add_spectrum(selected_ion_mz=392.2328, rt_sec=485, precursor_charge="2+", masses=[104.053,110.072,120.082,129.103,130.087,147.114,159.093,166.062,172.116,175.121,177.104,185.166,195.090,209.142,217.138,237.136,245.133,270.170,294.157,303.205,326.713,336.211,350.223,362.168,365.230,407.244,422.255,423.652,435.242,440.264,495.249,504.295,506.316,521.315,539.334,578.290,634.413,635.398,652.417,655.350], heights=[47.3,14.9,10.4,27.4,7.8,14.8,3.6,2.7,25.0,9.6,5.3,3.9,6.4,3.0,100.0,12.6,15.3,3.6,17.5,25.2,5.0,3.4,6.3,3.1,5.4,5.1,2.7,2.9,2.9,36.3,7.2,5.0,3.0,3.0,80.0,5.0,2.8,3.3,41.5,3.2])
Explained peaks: 147.114 is y1 | 303.205 is y3 | 440.264 is y4 | 539.334 is y5 | 270.170 is y5(2+) | 652.417 is y6 | 326.713 is y6(2+) | 245.133 is b2 | 129.103 is y1-18 | 130.087 is y1-17 | 422.255 is y4-18 | 217.138 is a2 | 195.090 is internal HG | 209.142 is internal VH-28 | 237.136 is internal VH | 294.157 is internal VHG | 350.223 is internal IVH | 407.244 is internal IVHG | 104.053 is M immonium | 110.072 is H immonium
Proposed peptide: MIVHGVK
How sure: 98%
Error: +4.8 ppm
Matched intensity: 81%
Source protein: CBS domain-containing protein (C3Y92_07730, A0A4P6HIX3)
Protein positions: 379-385
Neutral mass: 782.451 Da

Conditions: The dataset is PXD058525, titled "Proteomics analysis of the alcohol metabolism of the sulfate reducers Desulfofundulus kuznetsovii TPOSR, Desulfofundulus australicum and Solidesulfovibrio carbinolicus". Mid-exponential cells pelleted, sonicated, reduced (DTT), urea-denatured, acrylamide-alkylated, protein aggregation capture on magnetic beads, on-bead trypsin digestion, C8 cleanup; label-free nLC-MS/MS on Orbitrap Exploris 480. The sample: material: cells; genotype: wild type; treatment: electron donor: ethanol; dose: 20 mM; medium: sulfate basal medium with cobalt and vitamin B12; time: mid-exponential phase. Proteins were cut into peptides with trypsin. For these measurements the instrument was Orbitrap Exploris 480 and fragmentation was done by HCD.